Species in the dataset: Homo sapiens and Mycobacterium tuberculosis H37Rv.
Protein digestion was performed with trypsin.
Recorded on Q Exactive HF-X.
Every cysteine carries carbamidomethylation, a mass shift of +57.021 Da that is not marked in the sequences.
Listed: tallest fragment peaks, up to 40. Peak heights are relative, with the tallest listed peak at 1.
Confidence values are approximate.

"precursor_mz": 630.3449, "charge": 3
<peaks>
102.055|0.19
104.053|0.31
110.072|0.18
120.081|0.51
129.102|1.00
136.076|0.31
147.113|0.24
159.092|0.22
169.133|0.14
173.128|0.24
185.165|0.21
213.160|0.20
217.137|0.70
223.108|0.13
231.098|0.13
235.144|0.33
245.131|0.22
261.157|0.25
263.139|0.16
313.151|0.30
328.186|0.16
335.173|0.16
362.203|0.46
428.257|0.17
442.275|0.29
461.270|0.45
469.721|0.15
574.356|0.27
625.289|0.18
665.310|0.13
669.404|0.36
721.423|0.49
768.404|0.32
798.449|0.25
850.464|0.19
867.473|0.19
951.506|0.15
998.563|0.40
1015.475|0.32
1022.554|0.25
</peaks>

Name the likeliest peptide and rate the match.
1. MKPNTPVVATEFLVTNK (prob. 99%)

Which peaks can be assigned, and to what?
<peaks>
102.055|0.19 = imm(E)
104.053|0.31 = imm(M)
110.072|0.18 = n/a
120.081|0.51 = imm(F)
129.102|1.00 = y1-H2O
136.076|0.31 = n/a
147.113|0.24 = y1
159.092|0.22 = n/a
169.133|0.14 = n/a
173.128|0.24 = n/a
185.165|0.21 = n/a
213.160|0.20 = n/a
217.137|0.70 = n/a
223.108|0.13 = n/a
231.098|0.13 = n/a
235.144|0.33 = n/a
245.131|0.22 = n/a
261.157|0.25 = y2
263.139|0.16 = n/a
313.151|0.30 = internal PNT
328.186|0.16 = n/a
335.173|0.16 = b6^2
362.203|0.46 = y3
428.257|0.17 = n/a
442.275|0.29 = n/a
461.270|0.45 = y4
469.721|0.15 = n/a
574.356|0.27 = y5
625.289|0.18 = n/a
665.310|0.13 = n/a
669.404|0.36 = n/a
721.423|0.49 = y6
768.404|0.32 = b7
798.449|0.25 = n/a
850.464|0.19 = y7
867.473|0.19 = b8
951.506|0.15 = y8
998.563|0.40 = n/a
1015.475|0.32 = n/a
1022.554|0.25 = y9
</peaks>